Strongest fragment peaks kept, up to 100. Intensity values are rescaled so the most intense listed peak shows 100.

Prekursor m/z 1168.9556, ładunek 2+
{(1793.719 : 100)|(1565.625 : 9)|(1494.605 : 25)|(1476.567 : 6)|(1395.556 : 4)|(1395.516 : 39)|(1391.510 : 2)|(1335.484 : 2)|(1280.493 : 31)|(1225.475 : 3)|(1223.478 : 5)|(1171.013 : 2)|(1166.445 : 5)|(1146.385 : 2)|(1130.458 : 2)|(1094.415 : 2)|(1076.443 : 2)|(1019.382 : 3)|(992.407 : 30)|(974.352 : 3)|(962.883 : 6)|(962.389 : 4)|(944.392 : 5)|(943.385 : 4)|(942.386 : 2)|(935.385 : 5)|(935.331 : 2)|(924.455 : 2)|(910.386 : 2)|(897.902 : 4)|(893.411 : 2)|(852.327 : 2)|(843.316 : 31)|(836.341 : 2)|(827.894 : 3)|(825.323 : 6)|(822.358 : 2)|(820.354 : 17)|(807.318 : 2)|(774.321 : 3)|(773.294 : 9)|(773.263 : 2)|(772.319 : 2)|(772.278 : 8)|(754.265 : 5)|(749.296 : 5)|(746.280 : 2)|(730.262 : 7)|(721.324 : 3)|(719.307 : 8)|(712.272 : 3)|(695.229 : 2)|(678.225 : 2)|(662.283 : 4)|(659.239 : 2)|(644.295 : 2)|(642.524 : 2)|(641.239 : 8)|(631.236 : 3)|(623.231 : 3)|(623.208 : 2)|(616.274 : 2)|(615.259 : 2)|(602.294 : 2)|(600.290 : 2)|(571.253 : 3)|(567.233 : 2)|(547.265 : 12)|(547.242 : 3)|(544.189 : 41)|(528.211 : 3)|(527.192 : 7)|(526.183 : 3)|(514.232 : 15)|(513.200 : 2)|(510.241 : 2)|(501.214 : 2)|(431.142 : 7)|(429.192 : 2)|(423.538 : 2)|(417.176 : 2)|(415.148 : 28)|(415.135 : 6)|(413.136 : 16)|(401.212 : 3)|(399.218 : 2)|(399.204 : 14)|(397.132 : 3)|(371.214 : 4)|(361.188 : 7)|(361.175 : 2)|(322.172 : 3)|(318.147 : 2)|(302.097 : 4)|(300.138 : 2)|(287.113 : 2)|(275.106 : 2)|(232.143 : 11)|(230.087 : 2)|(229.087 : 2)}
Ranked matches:
- [Acetyl]-ADGEEPMAVDGGC[Propionamide]GDTGDWEGR (99%)
Mods: acetylation on the N-terminus and propionamide on C13
Intensity explained: 72%
Source protein: Isoform 2 of NEDD8-activating enzyme E1 catalytic subunit (UBA3, Q8TBC4-2)
Protein positions: 2-23
Observed mass: 2335.897 Da
Residues whose order the peaks leave open: A1-E4, G21-R22
Annotation: 232.143 y2, 300.138 internal PMA, 302.097 internal DGE, 361.188 y3, 397.132 b4-H2O, 399.204 internal PMAV, 415.148 b4, 417.176 internal MAVD, 431.142 internal DGEE, 514.232 internal PMAVD, 526.183 b5-H2O, 544.189 b5, 547.265 y4, 571.253 internal PMAVDG, 623.231 b6-H2O, 641.239 b6, 662.283 y5, 719.307 y6, 754.265 b7-H2O, 772.278 b7, 774.321 y15-H2O^2, 820.354 y7, 825.323 b8-H2O, 843.316 b8, 935.385 y8, 942.386 b9, 992.407 y9, 1166.445 y10, 1223.478 y11, 1280.493 y12, 1395.516 y13, 1476.567 y14-H2O, 1494.605 y14, 1565.625 y15, 1793.719 y17

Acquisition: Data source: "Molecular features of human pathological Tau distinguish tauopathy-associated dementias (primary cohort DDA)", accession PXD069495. Organism(s): Homo sapiens. Digestion was done with trypsin. Analysis was carried out on timsTOF Pro.